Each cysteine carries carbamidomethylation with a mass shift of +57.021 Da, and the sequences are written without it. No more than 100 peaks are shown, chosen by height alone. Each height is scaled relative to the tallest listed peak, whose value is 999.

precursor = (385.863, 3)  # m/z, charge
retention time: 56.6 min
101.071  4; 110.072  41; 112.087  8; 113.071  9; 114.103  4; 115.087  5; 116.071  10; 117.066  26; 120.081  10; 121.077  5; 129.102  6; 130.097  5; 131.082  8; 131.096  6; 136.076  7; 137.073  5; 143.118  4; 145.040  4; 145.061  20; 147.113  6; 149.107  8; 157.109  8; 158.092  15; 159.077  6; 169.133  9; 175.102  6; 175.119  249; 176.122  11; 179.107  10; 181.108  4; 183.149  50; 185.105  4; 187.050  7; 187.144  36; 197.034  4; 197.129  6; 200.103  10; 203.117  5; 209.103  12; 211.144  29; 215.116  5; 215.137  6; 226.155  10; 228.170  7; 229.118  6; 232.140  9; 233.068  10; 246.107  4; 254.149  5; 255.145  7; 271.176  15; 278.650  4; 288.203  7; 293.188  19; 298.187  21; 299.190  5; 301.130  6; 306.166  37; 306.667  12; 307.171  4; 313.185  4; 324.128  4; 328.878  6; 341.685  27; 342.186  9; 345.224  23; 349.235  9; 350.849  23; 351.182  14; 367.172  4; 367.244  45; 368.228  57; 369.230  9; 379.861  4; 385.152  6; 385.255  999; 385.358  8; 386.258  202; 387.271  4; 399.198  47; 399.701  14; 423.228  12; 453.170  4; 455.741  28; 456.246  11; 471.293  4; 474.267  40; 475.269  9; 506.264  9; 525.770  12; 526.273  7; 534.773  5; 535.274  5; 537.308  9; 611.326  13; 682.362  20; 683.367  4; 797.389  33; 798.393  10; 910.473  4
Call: SGTIDAHELGR
Chance of being right: 0.99
Other possibilities: none in contention
Chemical formula: C47H78N16O18 | Calculated monoisotopic mass: 1154.5680 Da | Explained intensity: 33% | Bond coverage: 10 of 10 | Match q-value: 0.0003 | Species: Physcomitrium patens | Precursor neutral mass: 1154.567 Da | Residues the ladder does not order: none
Interpreted peaks: y_1 175.119, y_7^2 399.198, imm H 110.072, y_4 474.267, y_5^2 306.166, internal-TI-28 187.144, y_7 797.389, y_8^2 455.741, y_6^2 341.685, a_2 117.066, y_3 345.224, b_2 145.061, y_6 682.362, y_1-17 158.092, y_7^2+i 399.701, y_5 611.326, y_5^2+i 306.667, y_10-18^2 525.770, internal-AH 209.103, y_8^2+i 456.246, y_1+i 176.122, y_7+i 798.393, y_4+i 475.269, y_2 232.140, y_9^2 506.264, y_6^2+i 342.186, internal-GT-28 131.082, y_1-18 157.109, imm R-17 112.087, y_10-18^2+i 526.273, internal-ID 229.118, internal-GT 159.077, internal-TI 215.137, internal-TI-18 197.129, y_2-17 215.116, y_10^2 534.773, y_10^2+i 535.274, b_3 246.107, y_8 910.473, internal-DAHE 453.170, internal-DAH 324.128, y_6+i 683.367, p-18^3 379.861, internal-AH-28 181.108, y_5^2+2i 307.171

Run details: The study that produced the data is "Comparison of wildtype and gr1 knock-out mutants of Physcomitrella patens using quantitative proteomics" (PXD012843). The sample is from Physcomitrium patens. Conditions of this sample: material: protonema; treatment: high light; time: 1 h; mixed genotypes: wild type background (plastid roGFP2 sensor line) and gr1 knockout. Protease: trypsin. The instrument in this experiment was Q Exactive; ions were fragmented by HCD.